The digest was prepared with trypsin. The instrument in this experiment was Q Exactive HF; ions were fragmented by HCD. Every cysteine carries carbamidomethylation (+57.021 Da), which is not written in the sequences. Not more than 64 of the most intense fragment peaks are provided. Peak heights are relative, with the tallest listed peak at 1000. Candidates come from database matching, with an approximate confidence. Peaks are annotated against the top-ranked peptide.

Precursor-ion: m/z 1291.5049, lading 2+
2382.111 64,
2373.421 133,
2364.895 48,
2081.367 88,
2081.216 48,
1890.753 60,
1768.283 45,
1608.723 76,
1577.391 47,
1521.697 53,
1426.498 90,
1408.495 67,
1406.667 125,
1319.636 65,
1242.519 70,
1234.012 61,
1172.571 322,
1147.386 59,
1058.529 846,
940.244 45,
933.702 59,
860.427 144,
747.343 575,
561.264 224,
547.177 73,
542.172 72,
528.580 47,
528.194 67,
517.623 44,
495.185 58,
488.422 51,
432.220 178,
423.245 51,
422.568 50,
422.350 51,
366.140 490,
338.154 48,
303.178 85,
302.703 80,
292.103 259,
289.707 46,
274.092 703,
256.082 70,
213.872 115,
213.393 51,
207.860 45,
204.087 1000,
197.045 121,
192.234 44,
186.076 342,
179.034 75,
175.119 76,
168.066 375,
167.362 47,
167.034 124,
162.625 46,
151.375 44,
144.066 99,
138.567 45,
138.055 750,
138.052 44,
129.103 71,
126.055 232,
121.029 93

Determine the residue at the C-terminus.
R, arginine.

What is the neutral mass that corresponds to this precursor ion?
The expression (m/z − 1.00728) × 2 evaluates to 2580.995 Da.

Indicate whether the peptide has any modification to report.
Yes, the following: phosphorylation on S7.

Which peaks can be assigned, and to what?
175.119 is y1; 303.178 is y2; 432.220 is y3; 561.264 is y4; 747.343 is y5; 860.427 is y6; 1058.529 is y8; 1172.571 is y9; 1242.519 is prec-H3PO4++; 1319.636 is y10; 1406.667 is y11; 1426.498 is b13-H3PO4; 1521.697 is y12; 1608.723 is y13; 1890.753 is y15

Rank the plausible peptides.
GDEDFQS[Phospho]DSDSFNPTLWEEQR (fairly high, 90%); else GDEDFQSDS[Phospho]DSFNPTLWEEQR (very low, 10%)
The peaks do not settle the modification site.

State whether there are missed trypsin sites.
No missed sites.